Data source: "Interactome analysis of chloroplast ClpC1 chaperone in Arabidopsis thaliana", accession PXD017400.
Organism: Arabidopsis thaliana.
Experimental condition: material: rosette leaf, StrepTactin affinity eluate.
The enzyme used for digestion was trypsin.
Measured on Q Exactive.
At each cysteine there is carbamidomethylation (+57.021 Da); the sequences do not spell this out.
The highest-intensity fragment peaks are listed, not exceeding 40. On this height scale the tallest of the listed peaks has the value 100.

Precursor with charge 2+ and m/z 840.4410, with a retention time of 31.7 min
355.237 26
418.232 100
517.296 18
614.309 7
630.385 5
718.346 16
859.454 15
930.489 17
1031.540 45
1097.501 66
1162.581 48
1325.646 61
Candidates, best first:
- ILQYMTANDIVPSSK, 99%
Molecular formula: C74H122N18O24S
Mass error: +4.4 ppm
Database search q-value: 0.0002
Observed mass: 1678.867 Da
Order not shown by the fragments: I1-Q3, N8-D9, P12-K15
Explained peaks: {"b3": 355.237, "y4": 418.232, "y5": 517.296, "y6": 630.385, "y13-H2O 2+": 718.346, "y8": 859.454, "y9": 930.489, "y10": 1031.540, "y11": 1162.581, "y12": 1325.646}